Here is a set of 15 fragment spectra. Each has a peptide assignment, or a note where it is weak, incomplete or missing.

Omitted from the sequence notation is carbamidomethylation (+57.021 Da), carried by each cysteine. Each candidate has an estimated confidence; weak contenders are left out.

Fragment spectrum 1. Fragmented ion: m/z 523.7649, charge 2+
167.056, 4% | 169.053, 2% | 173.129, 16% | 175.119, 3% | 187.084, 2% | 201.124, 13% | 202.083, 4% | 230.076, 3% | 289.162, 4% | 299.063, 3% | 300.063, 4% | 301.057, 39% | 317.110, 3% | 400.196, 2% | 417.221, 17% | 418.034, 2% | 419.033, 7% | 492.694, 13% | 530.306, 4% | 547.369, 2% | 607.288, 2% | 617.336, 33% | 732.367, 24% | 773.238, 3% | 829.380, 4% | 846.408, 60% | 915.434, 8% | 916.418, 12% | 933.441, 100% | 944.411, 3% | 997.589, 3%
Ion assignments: 173.129 a2; 175.119 y1; 201.124 b2; 202.083 internal-SN; 230.076 internal-ND; 289.162 y2; 317.110 internal-SND; 400.196 y3-17; 417.221 y3; 530.306 y4; 617.336 y5; 732.367 y6; 829.380 y7-17; 846.408 y7; 915.434 y8-18; 916.418 y8-17; 933.441 y8
Assignment: ISNDSIQNR
Estimated confidence: firm
Modifications: none | Molecular formula: C41H71N15O17 | Cleavages seen: 8 of 8

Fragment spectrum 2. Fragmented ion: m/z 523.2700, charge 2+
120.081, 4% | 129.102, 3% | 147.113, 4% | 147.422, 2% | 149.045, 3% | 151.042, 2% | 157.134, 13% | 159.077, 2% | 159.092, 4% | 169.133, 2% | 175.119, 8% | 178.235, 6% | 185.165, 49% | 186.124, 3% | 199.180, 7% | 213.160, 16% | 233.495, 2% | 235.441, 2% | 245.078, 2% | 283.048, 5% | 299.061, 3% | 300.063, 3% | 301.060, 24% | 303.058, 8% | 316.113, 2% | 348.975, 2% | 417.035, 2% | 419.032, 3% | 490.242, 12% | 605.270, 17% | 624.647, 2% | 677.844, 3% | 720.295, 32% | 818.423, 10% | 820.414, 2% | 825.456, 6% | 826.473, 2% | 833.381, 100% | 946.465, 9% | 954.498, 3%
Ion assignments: 159.092 W immonium; 175.119 y1; 185.165 a2; 213.160 b2; 490.242 y3; 605.270 y4; 720.295 y5; 833.381 y6; 946.465 y7
Assignment: VIIDDWER
Estimated confidence: firm
Modifications: none | Molecular formula: C47H72N12O15 | Cleavages seen: 6 of 7

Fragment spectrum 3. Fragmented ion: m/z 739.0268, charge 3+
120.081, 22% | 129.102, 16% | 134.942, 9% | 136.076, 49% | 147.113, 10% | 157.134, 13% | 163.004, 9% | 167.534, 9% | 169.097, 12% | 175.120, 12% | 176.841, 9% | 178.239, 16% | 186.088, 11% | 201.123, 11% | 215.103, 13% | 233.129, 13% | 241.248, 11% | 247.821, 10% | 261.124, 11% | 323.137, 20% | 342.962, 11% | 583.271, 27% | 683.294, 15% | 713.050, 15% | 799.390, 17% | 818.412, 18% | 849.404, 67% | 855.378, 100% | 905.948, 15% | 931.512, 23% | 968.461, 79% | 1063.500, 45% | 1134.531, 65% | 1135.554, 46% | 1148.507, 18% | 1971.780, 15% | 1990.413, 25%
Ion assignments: 129.102 y1-18; 136.076 Y immonium; 147.113 y1; 215.103 internal-DV; 683.294 y5; 849.404 b7; 855.378 y7; 968.461 y8; 1063.500 b9; 1134.531 b10; 1135.554 y10-17
Assignment: KVEDVYDVDAILTADEYEK
Estimated confidence: good
Modifications: none | Molecular formula: C98H151N21O37 | Cleavages seen: 7 of 18

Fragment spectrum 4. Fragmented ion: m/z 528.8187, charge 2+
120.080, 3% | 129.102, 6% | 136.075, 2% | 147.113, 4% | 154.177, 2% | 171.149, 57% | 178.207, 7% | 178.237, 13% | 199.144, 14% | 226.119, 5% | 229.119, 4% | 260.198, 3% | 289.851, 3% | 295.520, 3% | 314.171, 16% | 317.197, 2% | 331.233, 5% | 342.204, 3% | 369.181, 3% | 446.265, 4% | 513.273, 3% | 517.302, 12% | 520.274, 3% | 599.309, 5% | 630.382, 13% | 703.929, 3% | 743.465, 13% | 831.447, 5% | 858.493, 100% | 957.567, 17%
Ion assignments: 129.102 y1-18; 147.113 y1; 171.149 a2; 199.144 b2; 229.119 internal-DL; 260.198 y2; 314.171 b3; 331.233 y3; 342.204 internal-DLL; 446.265 y4; 517.302 y5; 630.382 y6; 743.465 y7; 858.493 y8; 957.567 y9
Assignment: VVDLLADALK
Estimated confidence: firm
Modifications: none | Molecular formula: C48H85N11O15 | Cleavages seen: 9 of 9

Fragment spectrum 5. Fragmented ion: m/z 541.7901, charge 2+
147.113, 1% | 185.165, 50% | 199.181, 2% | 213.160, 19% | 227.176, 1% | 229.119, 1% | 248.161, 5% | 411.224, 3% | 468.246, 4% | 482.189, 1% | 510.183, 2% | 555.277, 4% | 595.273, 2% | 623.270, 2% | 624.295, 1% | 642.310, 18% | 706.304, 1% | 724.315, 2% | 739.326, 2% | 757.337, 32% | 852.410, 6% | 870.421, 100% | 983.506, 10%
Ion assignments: 147.113 y1; 185.165 a2; 199.181 internal-IL-28; 213.160 b2; 227.176 internal-IL; 229.119 internal-LD; 248.161 y2; 411.224 y3; 468.246 y4; 555.277 y5; 624.295 y6-18; 642.310 y6; 739.326 y7-18; 757.337 y7; 852.410 y8-18; 870.421 y8; 983.506 y9
Assignment: VILDSSGYTK
Estimated confidence: firm
Modifications: none | Molecular formula: C48H79N11O17 | Cleavages seen: 9 of 9

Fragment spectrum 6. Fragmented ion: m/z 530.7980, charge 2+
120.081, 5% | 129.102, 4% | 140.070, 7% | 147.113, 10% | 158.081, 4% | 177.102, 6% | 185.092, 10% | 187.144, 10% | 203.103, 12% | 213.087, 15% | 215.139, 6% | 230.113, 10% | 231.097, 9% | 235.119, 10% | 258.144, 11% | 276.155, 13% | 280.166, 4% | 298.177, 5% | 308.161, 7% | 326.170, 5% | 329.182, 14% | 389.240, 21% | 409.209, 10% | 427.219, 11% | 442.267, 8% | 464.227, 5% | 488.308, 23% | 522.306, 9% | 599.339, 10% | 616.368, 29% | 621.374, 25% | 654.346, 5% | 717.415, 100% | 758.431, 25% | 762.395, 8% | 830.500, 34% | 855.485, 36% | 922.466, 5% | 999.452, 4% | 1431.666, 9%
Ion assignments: 129.102 y1-18; 147.113 y1; 187.144 internal-TI-28; 203.103 a2; 213.087 b2-18; 215.139 internal-TI; 230.113 internal-TQ; 231.097 b2; 258.144 y2-18; 276.155 y2; 326.170 b3-18; 329.182 internal-TQV; 389.240 y3; 427.219 b4-18; 442.267 internal-ITQV; 488.308 y4; 599.339 y5-17; 616.368 y5; 654.346 b6-18; 717.415 y6; 830.500 y7
Assignment: ETITQVIEK
Estimated confidence: firm
Modifications: none | Molecular formula: C46H81N11O17 | Cleavages seen: 7 of 8

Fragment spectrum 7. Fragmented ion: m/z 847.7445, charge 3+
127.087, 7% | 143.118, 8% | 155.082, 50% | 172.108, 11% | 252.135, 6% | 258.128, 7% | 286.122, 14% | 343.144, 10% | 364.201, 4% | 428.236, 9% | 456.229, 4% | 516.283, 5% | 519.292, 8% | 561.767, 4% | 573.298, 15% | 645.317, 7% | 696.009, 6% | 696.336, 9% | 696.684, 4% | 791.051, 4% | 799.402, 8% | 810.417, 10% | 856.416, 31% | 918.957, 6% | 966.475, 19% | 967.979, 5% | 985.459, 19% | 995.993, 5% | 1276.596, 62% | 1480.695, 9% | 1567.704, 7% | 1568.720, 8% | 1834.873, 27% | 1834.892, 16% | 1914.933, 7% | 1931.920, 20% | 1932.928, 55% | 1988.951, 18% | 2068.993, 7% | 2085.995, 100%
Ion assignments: 127.087 internal-PG-28; 143.118 a2; 155.082 internal-PG; 252.135 internal-PGP; 286.122 internal-PGM; 343.144 internal-GMPG; 428.236 a5; 456.229 b5; 516.283 y5; 519.292 internal-PGPPGI; 561.767 y11^2; 573.298 y6; 799.402 y8; 856.416 y9; 966.475 y20^2; 985.459 y10; 1276.596 y13; 1480.695 y15; 1567.704 y16; 1568.720 y16 M+1; 1834.873 y19; 1914.933 y20-17; 1931.920 y20; 1988.951 y21; 2068.993 y22-17; 2085.995 y22
Assignment: GIPGMPGPPGISGFPGHEGPEGPQGSK
Estimated confidence: firm
Modifications: none | Molecular formula: C112H169N31O35S | Cleavages seen: 13 of 26

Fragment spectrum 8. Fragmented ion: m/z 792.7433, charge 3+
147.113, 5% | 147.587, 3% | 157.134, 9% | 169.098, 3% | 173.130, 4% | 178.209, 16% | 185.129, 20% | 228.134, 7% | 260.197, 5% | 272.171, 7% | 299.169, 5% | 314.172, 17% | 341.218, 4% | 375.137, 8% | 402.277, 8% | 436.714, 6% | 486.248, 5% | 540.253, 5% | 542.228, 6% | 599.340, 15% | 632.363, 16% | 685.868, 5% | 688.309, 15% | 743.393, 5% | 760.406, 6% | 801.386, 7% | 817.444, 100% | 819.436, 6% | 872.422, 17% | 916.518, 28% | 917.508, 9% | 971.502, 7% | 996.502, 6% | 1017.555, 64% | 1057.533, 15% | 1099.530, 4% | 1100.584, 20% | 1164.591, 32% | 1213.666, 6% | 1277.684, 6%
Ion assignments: 147.113 y1; 157.134 a2; 185.129 b2; 228.134 internal-VQ; 260.197 y2; 299.169 internal-AVQ; 314.172 b3; 341.218 internal-VQL; 375.137 internal-EMN; 402.277 y4; 542.228 b5-17; 632.363 y6; 688.309 b6; 743.393 y7-17; 760.406 y7; 801.386 b7; 817.444 y8; 872.422 b8; 916.518 y9; 971.502 b9; 1017.555 y10; 1099.530 b10; 1164.591 y11; 1277.684 y12
Assignment: LAEMNEIAVQLM[Oxidation]TVGQTEAALK
Estimated confidence: firm
Modifications: oxidation on M12 | Molecular formula: C101H174N26O35S2 | Cleavages seen: 16 of 21

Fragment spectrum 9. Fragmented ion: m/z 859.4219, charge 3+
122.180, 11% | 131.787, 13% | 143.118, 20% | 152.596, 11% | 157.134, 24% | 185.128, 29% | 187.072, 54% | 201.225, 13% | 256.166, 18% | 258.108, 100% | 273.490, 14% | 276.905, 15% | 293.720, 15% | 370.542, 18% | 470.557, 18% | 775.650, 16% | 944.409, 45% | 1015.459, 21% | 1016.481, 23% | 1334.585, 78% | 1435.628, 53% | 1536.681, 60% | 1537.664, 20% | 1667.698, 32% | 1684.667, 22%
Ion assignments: 157.134 internal-AL-28; 185.128 internal-AL; 187.072 b2; 256.166 internal-ALA; 258.108 b3; 944.409 y9; 1015.459 y10; 1334.585 y13; 1435.628 y14; 1536.681 y15; 1667.698 y16
Assignment: GEAVALAIALMTTSTMASCDHGVAAK
Estimated confidence: good
Modifications: only the fixed ones | Molecular formula: C107H182N30O37S3 | Cleavages seen: 8 of 25

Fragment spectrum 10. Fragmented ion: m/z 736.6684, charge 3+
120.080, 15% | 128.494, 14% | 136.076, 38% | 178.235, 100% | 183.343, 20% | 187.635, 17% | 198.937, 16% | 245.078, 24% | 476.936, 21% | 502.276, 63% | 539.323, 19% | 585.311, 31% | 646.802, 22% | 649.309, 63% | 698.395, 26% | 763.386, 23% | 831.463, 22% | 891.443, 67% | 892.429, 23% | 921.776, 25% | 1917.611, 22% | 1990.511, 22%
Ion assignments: 136.076 Y immonium; 502.276 y4; 585.311 y5-64; 649.309 y5; 698.395 y6-64; 891.443 y7
Assignment: YYGGNEYIDEIEIM[Oxidation]AQQR
Estimated confidence: tentative

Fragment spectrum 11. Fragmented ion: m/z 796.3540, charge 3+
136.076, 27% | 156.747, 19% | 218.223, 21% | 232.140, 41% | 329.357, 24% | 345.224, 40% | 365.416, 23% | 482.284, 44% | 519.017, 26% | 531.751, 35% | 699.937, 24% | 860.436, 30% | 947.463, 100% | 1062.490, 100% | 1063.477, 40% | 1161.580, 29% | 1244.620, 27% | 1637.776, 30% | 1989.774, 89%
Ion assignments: 136.076 Y immonium; 232.140 y2; 345.224 y3; 482.284 y4; 531.751 y9^2; 860.436 y7; 947.463 y8; 1062.490 y9
Assignment: IDPSEETGYSM[Oxidation]VDSNTYHIGR
Estimated confidence: good
Modifications: oxidation on M11 | Molecular formula: C100H151N27O39S | Cleavages seen: 6 of 20

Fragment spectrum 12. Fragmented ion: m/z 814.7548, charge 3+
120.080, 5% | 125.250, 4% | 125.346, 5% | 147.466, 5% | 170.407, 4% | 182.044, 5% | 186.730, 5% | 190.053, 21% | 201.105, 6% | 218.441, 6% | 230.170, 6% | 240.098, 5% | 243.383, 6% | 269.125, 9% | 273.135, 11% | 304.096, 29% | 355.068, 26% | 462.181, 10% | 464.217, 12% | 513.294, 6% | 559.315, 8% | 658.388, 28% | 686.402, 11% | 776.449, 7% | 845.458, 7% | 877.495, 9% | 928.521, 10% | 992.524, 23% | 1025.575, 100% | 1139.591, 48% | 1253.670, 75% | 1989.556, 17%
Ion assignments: 120.080 F immonium; 269.125 internal-PGN; 464.217 b4; 513.294 y10^2; 559.315 y5; 658.388 y6; 928.521 y9; 1025.575 y10; 1139.591 y11-17; 1253.670 y12
Assignment: STQFLWPLSEPMPGNVVSTPVR
Estimated confidence: good
Modifications: none | Molecular formula: C111H172N28O32S | Cleavages seen: 6 of 21

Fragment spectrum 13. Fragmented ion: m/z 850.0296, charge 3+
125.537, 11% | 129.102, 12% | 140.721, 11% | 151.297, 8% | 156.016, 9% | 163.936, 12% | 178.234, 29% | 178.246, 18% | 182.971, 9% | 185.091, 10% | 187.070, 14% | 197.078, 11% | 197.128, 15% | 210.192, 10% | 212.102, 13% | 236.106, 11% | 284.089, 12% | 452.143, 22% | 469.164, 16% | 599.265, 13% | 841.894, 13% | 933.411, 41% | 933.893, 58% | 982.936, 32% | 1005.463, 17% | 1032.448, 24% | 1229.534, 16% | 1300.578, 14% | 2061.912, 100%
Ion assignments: 129.102 y1-18; 187.070 b2; 197.128 internal-PV; 469.164 b5-18; 599.265 internal-PVTDAD; 933.411 y16^2; 982.936 y17^2; 1005.463 y8; 1229.534 y10; 1300.578 y11; 2061.912 y18
Assignment: EGANDPVTDADYASHCAMYYGLK
Estimated confidence: good
Modifications: only the fixed ones | Molecular formula: C109H158N28O39S2 | Cleavages seen: 7 of 22

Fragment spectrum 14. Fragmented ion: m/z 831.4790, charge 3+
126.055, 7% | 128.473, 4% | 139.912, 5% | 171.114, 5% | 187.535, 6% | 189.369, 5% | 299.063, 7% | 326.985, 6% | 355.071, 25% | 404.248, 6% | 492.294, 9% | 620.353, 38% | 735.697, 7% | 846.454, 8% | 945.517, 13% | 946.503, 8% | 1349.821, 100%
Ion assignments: 171.114 internal-VA; 492.294 b5; 620.353 b6; 846.454 b8; 945.517 b9; 1349.821 y14
Assignment: ALHVAQPEVPTPPVGALSLAQIGVK
Estimated confidence: tentative

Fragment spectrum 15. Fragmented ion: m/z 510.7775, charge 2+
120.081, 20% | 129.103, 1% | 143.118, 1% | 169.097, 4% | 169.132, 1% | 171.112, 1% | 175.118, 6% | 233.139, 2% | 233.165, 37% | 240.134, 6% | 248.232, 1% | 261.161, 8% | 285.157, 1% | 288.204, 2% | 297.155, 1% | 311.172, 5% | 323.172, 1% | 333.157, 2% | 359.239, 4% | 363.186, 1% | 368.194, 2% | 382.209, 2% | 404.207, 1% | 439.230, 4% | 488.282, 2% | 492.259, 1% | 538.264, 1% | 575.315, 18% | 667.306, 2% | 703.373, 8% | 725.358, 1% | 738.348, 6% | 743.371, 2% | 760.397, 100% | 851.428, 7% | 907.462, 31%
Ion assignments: 120.081 F immonium; 175.118 y1; 233.165 a2; 261.161 b2; 288.204 y2; 333.157 internal-FGQ; 359.239 y3; 488.282 y4; 575.315 y5; 703.373 y6; 743.371 y7-17; 760.397 y7; 907.462 y8
Assignment: LFGQSEAIR
Estimated confidence: firm
Modifications: none | Molecular formula: C45H73N13O14 | Cleavages seen: 8 of 8

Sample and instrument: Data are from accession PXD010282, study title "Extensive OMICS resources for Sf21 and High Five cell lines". Species in the dataset: Spodoptera frugiperda and Trichoplusia ni. Proteins were digested with trypsin. These are deconvoluted peaks, so an ion of higher charge, the precursor included, can appear at its 1+ m/z.